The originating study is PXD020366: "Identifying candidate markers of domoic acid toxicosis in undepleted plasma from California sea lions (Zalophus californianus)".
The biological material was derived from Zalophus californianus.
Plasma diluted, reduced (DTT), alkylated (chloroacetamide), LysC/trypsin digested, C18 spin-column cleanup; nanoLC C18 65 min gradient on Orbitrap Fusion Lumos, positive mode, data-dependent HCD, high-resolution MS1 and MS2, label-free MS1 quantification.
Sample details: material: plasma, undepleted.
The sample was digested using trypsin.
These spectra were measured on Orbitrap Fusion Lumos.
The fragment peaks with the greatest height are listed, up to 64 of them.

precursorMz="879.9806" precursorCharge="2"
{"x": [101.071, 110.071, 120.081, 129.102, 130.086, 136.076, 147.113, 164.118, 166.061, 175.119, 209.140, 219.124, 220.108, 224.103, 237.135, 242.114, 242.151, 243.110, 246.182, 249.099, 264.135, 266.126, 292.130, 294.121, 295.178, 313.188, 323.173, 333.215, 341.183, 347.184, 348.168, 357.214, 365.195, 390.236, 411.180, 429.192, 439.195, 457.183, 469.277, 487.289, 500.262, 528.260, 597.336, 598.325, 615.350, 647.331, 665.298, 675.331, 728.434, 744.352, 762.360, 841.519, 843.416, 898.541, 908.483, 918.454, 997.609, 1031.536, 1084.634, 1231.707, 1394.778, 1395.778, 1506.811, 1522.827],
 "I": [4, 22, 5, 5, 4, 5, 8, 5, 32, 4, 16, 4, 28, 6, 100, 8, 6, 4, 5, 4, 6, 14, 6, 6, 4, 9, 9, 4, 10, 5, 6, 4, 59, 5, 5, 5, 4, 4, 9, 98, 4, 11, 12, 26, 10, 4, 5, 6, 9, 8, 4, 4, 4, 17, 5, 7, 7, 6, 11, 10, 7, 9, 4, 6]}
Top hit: VHQYFSVGLIQPGSVK, 0.99
Modifications: none
Chemical formula: C82H127N21O22
Precursor mass error: +0.1 ppm
Matched intensity: 82%
Bond coverage: 14 of 15
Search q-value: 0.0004
Protein: Complement C3 (C3, A0A6J2C6Z1)
Location: 1462-1477
Residues whose order the peaks leave open: V1-H2
Interpreted peaks:
101.071: imm. Q
110.071: imm. H
120.081: imm. F
129.102: y1-18
130.086: y1-17
136.076: imm. Y
147.113: y1
209.140: a2
219.124: b2-18
224.103: int. PGS-18
237.135: b2
242.114: int. PGS
242.151: int. IQ
246.182: y2
264.135: int. QY-28
266.126: int. HQ
292.130: int. QY
333.215: y3
341.183: int. PGSV
347.184: b3-18
348.168: b3-17
357.214: int. SVGL
365.195: b3
390.236: y4
429.192: int. HQY
469.277: y5-18
487.289: y5
500.262: a4
528.260: b4
597.336: y6-18
598.325: y6-17
615.350: y6
647.331: a5
675.331: b5
728.434: y7
744.352: b6-18
762.360: b6
841.519: y8
843.416: b7-18
898.541: y9
918.454: b8
997.609: y10
1031.536: b9
1084.634: y11
1231.707: y12
1394.778: y13
1395.778: y13 M+1
1522.827: y14